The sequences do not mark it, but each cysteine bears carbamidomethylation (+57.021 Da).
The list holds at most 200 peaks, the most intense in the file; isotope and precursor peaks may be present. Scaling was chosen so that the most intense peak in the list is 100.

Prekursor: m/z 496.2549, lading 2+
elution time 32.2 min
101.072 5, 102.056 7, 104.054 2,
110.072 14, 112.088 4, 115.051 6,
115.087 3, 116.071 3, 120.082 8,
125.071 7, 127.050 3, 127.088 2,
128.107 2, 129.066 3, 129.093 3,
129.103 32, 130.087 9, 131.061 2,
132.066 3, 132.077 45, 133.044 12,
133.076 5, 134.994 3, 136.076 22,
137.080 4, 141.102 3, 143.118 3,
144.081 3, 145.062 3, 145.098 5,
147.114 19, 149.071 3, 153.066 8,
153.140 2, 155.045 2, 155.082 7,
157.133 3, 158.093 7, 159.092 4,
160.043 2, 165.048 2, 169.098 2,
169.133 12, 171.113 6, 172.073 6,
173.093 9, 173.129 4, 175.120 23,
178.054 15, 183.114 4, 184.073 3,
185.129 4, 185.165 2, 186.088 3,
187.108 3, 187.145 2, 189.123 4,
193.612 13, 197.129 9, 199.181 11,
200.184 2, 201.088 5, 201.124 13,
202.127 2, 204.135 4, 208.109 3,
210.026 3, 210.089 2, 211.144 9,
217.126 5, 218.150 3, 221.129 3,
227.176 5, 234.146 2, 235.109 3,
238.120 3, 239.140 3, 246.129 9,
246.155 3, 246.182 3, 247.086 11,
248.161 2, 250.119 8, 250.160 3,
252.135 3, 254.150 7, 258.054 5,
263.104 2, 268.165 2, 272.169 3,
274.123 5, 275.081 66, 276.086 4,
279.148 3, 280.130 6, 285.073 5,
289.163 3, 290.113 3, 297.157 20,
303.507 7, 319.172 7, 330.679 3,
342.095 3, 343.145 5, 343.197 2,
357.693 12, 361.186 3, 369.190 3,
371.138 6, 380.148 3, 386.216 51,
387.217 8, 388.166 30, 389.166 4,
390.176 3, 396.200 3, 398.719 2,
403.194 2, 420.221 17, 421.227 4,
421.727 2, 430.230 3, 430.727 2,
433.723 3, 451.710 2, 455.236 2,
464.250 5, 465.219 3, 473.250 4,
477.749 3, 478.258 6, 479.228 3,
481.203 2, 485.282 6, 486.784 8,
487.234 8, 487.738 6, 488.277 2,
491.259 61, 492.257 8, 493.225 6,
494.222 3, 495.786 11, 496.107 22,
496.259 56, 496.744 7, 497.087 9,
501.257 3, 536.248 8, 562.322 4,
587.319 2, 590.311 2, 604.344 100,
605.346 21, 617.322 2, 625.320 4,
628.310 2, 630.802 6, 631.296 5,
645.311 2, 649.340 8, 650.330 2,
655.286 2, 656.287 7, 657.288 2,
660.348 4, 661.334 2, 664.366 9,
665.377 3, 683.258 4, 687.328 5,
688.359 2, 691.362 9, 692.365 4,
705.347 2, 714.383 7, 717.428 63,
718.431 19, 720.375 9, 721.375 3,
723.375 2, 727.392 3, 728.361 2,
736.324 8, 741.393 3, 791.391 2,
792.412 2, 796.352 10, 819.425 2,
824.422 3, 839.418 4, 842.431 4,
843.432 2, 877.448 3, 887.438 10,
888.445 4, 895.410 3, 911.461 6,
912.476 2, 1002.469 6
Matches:
  NCIIATGSR, very high
PTMs: only the fixed ones
Formula: C39H70N14O14S
Theoretical neutral mass: 990.4917 Da
Intensity explained: 32%
Backbone bonds with an ion: 6 of 8
Fragment annotation: 112.088 imm. R-17; 133.044 imm. C(cam); 158.093 y_1-17; 175.120 y_1; 247.086 a_2; 258.054 b_2-17; 275.081 b_2; 276.086 b_2 isotope; 319.172 y_3; 343.197 internal IATG; 371.138 b_3-17; 388.166 b_3; 389.166 b_3 isotope; 403.194 y_4-17; 420.221 y_4; 421.227 y_4 isotope; 430.230 y_8-18^2+; 430.727 y_8-18^2+ isotope; 473.250 y_5-18; 491.259 y_5; 587.319 y_6-17; 604.344 y_6; 605.346 y_6 isotope; 717.428 y_7; 718.431 y_7 isotope

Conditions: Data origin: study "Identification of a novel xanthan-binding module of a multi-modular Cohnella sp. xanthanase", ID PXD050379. Organism: Cohnella sp. Conditions of this sample: strain: 56 VKM B-36720; genome: JAZDQE000000000; material: culture supernatant (secretome); extract: in-gel tryptic digest. enzyme=trypsin. Fragmentation was carried out by HCD, with Q Exactive HF as the instrument.